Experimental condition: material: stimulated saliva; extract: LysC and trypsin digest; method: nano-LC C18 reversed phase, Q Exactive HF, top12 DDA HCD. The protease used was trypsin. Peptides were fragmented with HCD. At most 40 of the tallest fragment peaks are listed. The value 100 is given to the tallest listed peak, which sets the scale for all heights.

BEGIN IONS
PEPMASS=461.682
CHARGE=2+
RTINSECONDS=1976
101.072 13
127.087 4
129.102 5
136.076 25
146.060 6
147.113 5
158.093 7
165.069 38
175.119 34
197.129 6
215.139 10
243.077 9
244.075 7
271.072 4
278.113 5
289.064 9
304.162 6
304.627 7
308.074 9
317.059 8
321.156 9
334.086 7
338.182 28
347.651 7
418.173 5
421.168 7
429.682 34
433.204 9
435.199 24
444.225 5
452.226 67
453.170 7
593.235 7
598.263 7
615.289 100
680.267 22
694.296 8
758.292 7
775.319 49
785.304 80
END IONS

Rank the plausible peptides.
1) M(ox)C(cam)YNYR: secure

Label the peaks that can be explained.
175.119: y1
338.182: y2
452.226: y3
615.289: y4
775.319: y5
308.074: b2
158.093: y1-NH3
321.156: y2-NH3
435.199: y3-NH3
598.263: y4-NH3
758.292: y5-NH3
244.075: b2-CH4SO
429.682: precursor-CH4SO++
453.170: precursor-NH3++
278.113: int. YN
136.076: imm Y